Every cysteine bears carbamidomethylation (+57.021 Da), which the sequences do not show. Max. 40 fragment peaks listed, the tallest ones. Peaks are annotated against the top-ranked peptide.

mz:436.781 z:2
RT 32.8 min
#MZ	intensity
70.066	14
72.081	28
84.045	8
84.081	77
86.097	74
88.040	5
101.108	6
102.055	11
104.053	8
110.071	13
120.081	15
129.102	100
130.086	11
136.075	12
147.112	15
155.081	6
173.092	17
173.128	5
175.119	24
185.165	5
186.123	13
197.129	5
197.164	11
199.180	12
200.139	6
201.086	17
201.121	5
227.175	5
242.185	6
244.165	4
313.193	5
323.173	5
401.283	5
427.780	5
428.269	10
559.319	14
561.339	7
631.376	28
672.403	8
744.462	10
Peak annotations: {"y1+ +R": 175.119, "y3+ +LL": 401.283, "y5+ +TE": 631.376, "y6+ +L": 744.462, "b2+ +KL": 242.185, "a1+": 101.108, "parent-H2O++": 427.780, "parent-NH3++": 428.269, "imm E-H2O": 84.045, "imm K-NH3": 84.081, "imm L/I": 86.097, "imm E": 102.055}
Rank 1: KLTELLR
Reliability: 90%
Monoisotopic mass: 871.5491 Da; Matched intensity: 42%; Neutral mass: 871.547 Da

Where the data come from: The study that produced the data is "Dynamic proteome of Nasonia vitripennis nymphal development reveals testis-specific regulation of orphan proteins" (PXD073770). Sample source (organism): Nasonia vitripennis. Digest: trypsin. Tandem mass spectra were obtained on Q Exactive HF.